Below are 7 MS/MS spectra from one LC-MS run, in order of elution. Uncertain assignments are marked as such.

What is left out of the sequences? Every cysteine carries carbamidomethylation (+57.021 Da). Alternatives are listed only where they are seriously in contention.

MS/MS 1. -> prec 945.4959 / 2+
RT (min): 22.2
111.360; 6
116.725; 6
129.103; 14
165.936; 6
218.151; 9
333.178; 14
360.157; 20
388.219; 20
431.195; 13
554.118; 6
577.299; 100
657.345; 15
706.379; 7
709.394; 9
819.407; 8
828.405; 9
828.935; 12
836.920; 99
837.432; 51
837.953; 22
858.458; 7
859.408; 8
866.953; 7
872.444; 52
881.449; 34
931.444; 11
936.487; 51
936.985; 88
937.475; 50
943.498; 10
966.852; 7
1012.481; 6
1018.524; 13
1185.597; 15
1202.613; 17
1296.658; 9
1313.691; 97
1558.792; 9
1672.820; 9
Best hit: SEKERIEAQNKPFDAK (0.90)
Elemental formula: C81H132N24O28 | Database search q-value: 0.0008
Marked peaks: y1-H2O (129.103), y2 (218.151), y3 (333.178), PFD internal (360.157), PFDA internal (431.195), y5 (577.299), b11 2+ (657.345), b14-NH3 2+ (828.405), y14-NH3 2+ (828.935), b14 2+ (836.920), b7 (872.444), prec-H2O 2+ (936.487), prec-NH3 2+ (936.985), b8 (943.498), y9 (1018.524), b10 (1185.597), b11-NH3 (1296.658), b11 (1313.691), b14 (1672.820)

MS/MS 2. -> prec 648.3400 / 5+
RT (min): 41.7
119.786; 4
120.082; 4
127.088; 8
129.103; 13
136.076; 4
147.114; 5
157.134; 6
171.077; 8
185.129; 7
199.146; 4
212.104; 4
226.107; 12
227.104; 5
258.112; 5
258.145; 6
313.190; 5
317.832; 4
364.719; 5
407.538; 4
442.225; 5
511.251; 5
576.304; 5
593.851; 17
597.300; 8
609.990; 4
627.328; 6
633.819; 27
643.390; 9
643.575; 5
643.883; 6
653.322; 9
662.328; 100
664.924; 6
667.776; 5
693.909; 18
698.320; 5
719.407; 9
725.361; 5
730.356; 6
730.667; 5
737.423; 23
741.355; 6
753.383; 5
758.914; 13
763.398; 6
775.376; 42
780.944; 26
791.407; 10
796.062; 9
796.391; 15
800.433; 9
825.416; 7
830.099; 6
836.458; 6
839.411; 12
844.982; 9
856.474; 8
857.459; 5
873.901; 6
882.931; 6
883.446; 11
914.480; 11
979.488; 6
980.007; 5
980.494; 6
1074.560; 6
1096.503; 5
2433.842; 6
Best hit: YRVTYRPASGDGPEQSSTVGGRQTSLVLQK (0.90)
Elemental formula: C138H225N43O47 | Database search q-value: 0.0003 | Species: Pogona vitticeps
Marked peaks: y1-H2O (129.103), immonium Y (136.076), y1 (147.114), PE internal (227.104), EQ internal (258.112), y2-NH3 (258.145), b10 2+ (576.304), y11 2+ (593.851), b11 2+ (633.819), y12 2+ (643.390), b12-H2O 2+ (653.322), b12 2+ (662.328), y13 2+ (693.909), y14 2+ (737.423), b14 2+ (775.376), y15 2+ (780.944), y16-NH3 2+ (836.458), b15 2+ (839.411), y16 2+ (844.982), b16 2+ (882.931)

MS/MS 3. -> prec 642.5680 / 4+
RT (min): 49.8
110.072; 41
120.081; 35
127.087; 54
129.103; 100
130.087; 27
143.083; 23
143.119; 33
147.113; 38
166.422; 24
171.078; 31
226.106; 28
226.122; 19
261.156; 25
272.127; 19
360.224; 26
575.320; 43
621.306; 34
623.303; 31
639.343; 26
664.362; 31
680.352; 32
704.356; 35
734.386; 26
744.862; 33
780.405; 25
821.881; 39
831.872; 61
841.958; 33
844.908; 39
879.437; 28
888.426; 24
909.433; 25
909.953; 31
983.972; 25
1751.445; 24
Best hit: KQQHELDDAEERAEIAESQVNK (0.90)
Elemental formula: C105H171N33O42 | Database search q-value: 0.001 | Species: Pogona vitticeps
Marked peaks: immonium H (110.072), b2-H2O 2+ (120.081), y1-H2O (129.103), y1-NH3 (130.087), y1 (147.113), y2 (261.156), y3 (360.224), y5 (575.320), y6 (704.356), b14-NH3 2+ (831.872), y15 2+ (844.908), b7 (879.437)

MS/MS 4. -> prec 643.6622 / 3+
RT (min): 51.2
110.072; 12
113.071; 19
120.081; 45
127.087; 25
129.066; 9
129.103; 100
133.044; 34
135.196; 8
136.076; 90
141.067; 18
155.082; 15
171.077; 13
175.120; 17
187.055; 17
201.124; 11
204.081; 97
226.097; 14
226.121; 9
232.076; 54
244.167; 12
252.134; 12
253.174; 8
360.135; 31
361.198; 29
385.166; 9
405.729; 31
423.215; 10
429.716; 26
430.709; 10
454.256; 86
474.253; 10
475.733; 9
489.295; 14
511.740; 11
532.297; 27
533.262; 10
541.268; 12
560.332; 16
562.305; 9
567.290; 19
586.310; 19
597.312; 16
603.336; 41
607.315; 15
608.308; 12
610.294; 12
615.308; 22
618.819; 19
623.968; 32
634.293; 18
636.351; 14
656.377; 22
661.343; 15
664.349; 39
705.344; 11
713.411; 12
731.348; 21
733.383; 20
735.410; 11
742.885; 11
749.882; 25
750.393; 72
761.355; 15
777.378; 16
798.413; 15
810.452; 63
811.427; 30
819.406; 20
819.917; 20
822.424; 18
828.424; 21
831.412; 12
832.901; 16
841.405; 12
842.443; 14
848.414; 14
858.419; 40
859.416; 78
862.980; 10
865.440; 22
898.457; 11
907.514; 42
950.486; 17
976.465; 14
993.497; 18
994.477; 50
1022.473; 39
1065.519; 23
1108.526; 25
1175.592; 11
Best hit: GAYARDPQYPPGPPAFPK (0.99)
Elemental formula: C91H129N23O24 | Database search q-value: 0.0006 | Species: Pogona vitticeps
Marked peaks: immonium F (120.081), b2 (129.066), y1-H2O (129.103), immonium Y (136.076), y2 (244.167), PPG internal (252.134), y8 2+ (405.729), y9 2+ (454.256), b9 2+ (511.740), b6 (634.293), y6 (656.377), y7 (713.411), b7 (731.348), b15-NH3 2+ (761.355), y8 (810.452), a8 (831.412), b8-H2O (841.405), b8 (859.416), y9 (907.514), a9 (994.477), b9 (1022.473)

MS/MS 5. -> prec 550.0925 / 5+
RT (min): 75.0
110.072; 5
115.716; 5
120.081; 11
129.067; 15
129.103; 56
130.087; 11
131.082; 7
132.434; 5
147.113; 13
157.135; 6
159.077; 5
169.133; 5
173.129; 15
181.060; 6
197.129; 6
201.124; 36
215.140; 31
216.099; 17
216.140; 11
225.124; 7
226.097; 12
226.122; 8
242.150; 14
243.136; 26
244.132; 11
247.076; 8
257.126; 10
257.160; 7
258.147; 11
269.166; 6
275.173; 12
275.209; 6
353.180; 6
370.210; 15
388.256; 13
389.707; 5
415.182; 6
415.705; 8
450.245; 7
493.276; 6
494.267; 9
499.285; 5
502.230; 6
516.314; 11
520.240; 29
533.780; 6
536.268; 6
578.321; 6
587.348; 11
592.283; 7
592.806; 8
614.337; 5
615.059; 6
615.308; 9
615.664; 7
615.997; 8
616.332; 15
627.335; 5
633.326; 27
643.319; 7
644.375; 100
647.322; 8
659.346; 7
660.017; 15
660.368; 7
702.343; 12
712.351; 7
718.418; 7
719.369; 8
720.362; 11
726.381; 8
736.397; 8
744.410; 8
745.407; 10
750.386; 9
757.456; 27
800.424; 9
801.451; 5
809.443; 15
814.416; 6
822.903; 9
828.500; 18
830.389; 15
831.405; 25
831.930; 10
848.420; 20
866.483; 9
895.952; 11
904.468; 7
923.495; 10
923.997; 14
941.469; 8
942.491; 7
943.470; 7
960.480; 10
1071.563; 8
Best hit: KDFEISQLQSKIEDEQALGAQLQK (0.99)
Elemental formula: C119H196N32O42 | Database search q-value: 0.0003
Marked peaks: immonium F (120.081), y1-H2O (129.103), y1-NH3 (130.087), y1 (147.113), b2-H2O (226.122), ALG internal (242.150), b2 (244.132), GAQ internal (257.126), y2-H2O (257.160), y2-NH3 (258.147), y2 (275.173), QLQ internal (370.210), y3 (388.256), b7-H2O 2+ (415.705), y4-NH3 (499.285), b4-H2O (502.230), y4 (516.314), b4 (520.240), b9-H2O 2+ (536.268), y5 (587.348), b5-H2O (615.308), y6-NH3 (627.335), b5 (633.326), y6 (644.375), b6-H2O (702.343), b6 (720.362), y7 (757.456), b14-NH3 2+ (822.903), y8 (828.500), b7-H2O (830.389), b7 (848.420), b15 2+ (895.952), b8-H2O (943.470), b9-H2O (1071.563)

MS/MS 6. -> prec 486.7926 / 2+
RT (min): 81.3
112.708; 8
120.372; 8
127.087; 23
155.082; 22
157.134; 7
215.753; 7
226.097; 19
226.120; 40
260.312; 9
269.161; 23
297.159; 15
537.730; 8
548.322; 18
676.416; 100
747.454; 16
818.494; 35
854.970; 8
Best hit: QPAKSWKK (0.70)
Marked peaks: b2 (226.120), a3 (269.161), b3 (297.159), y4 (548.322), y5 (676.416), y6 (747.454)

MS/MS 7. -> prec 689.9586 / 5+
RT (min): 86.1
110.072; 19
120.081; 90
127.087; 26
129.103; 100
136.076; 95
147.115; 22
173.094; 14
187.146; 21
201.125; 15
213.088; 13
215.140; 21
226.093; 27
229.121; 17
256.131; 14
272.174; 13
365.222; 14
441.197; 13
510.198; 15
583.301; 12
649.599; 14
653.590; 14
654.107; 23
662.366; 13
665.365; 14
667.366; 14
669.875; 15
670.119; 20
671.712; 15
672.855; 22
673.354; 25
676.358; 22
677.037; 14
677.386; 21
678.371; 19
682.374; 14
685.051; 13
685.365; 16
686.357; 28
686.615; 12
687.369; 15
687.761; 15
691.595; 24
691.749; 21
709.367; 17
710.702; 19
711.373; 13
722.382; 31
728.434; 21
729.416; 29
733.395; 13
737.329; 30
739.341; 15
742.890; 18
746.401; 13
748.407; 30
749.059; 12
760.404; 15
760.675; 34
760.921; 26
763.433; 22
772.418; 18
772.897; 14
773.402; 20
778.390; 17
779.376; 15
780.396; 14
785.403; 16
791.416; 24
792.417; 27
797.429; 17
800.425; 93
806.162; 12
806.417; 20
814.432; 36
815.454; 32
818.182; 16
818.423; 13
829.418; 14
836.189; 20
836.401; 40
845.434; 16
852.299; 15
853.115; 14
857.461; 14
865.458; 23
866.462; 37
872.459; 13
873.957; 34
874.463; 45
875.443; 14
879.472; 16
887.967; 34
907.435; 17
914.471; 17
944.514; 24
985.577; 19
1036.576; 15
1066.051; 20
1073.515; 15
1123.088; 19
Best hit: AGVGEHADVPGTIIVEDKLEAPDLDLDMELRK (0.90)
Elemental formula: C149H245N39O52S | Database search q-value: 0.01 | Species: Pogona vitticeps
Marked peaks: immonium H (110.072), y1-H2O (129.103), y1 (147.115), y11 2+ (672.855), y11 2+ 13C (673.354), prec-H2O 5+ (686.357), b8 (737.329), y13 2+ (772.897), b16 2+ (773.402), y6 (791.416), b9 (836.401), b12-H2O (1073.515)

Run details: The study covers Anolis carolinensis and Pogona vitticeps. Peptides were produced with trypsin as the protease. Instrument = Orbitrap Exploris 480; fragmentation = HCD.